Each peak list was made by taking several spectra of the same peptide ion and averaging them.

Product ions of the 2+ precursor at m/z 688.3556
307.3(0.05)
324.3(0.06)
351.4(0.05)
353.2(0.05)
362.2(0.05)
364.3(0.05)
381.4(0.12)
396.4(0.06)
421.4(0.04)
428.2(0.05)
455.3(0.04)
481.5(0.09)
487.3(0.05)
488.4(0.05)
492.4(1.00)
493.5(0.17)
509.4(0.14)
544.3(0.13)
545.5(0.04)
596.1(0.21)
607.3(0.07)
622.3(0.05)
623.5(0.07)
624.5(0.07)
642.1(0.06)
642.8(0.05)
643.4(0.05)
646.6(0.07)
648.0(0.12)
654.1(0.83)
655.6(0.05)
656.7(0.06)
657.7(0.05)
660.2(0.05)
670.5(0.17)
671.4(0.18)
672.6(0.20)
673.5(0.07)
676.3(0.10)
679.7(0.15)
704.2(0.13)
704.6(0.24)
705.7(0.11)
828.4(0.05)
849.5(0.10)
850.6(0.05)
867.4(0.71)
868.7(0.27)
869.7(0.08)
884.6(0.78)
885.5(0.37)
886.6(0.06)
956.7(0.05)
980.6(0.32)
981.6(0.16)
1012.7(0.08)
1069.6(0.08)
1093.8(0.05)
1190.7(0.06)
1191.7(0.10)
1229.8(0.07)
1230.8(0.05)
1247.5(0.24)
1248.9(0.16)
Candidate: KGPIIYPDAGGC[Carbamidomethyl]K (99%)
Chemical formula: C61H98N16O18S; Intensity explained: 61%; Protein match: Fibrinogen beta chain (FGB, Q02020); Location: 58-70; Residues the ladder does not order: C12-K13
Peak assignments: 492.4 y5, 884.6 b8, 867.4 y8, 885.5 b8 M+1, 980.6 y9, 1247.5 y12, 704.6 y7, 596.1 y11^2+, 672.6 b6, 493.5 y5 M+1, 981.6 y9 M+1, 679.7 parent-H2O^2+, 509.4 b5, 705.7 y7 M+1, 849.5 y8-H2O, 481.5 a5, 1069.6 b11, 1012.7 b10, 607.3 y6, 673.5 b6 M+1, 1190.7 y11, 396.4 b4, 307.3 y2, 364.3 y3, 655.6 b6-NH3, 1093.8 y10, 850.6 y8-H2O M+1, 421.4 y4

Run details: In terms of species, the sample is from Gallus gallus. How were the ions fragmented? By CID. Low-resolution MS/MS; allow 0.5 m/z on fragment masses.